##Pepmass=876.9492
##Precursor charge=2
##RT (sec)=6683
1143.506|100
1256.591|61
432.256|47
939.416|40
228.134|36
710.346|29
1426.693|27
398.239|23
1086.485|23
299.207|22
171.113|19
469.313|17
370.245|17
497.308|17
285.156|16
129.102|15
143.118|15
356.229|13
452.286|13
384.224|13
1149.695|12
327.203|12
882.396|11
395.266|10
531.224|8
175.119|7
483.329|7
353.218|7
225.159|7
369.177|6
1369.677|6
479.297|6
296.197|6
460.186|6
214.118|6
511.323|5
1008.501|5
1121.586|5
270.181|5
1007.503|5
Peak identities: [(175.119, "y1"), (432.256, "y4"), (710.346, "y6"), (882.396, "y8"), (939.416, "y9"), (1086.485, "y10"), (1143.506, "y11"), (1256.591, "y12"), (1369.677, "y13"), (1426.693, "y14"), (171.113, "b2"), (228.134, "b3"), (327.203, "b4"), (384.224, "b5"), (497.308, "b6"), (479.297, "b6-H2O"), (143.118, "a2"), (299.207, "a4"), (356.229, "a5"), (469.313, "a6"), (214.118, "internal GVG"), (270.181, "internal VGI"), (285.156, "internal AGVG")]
Proposed peptides: {"VAGVGIIGFGGDYDGVTR": "99%"}
Monoisotopic mass: 1751.8842 Da
Cleavages seen: 12 of 17
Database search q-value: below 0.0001
Source protein: Dipeptidase (dpep1, A0A8C4I3W5)
Residues whose order the peaks leave open: V1-A2, G11-D12, Y13-D14, G15-T17

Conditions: Derived from Dicentrarchus labrax. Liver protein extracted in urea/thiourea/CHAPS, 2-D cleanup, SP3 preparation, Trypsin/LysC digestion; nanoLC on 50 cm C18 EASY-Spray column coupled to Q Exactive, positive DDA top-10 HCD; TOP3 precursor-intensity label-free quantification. Sample details: material: liver; time: 85 days of feeding. Digested with trypsin. MS/MS acquired on Q Exactive.